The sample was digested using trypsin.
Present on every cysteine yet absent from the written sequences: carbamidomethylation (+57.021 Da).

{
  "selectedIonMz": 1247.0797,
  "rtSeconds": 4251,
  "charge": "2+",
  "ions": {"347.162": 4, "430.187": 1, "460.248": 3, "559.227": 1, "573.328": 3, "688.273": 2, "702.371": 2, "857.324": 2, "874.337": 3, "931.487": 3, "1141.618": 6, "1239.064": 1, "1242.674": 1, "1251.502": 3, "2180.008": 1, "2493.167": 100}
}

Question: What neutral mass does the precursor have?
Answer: By the relation M = (m/z − 1.00728) × 2, M is 2492.145 Da.

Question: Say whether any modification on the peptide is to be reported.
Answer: No, none to report.

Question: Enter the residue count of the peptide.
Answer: It contains 22 residues.

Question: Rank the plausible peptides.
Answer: NSLDEEGEYDVTPITQEIIDGR
Probability: 99%

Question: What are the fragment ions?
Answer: y3 = 347.162, b4 = 430.187, y4 = 460.248, b5 = 559.227, y5 = 573.328, b6 = 688.273, y6 = 702.371, b8-NH3 = 857.324, b8 = 874.337, y8 = 931.487, y10 = 1141.618, y11 = 1242.674, b11 = 1251.502

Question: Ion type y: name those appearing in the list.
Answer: y3, y4, y5, y6, y8, y10 and y11.

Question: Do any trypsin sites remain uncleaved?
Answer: No missed cleavages.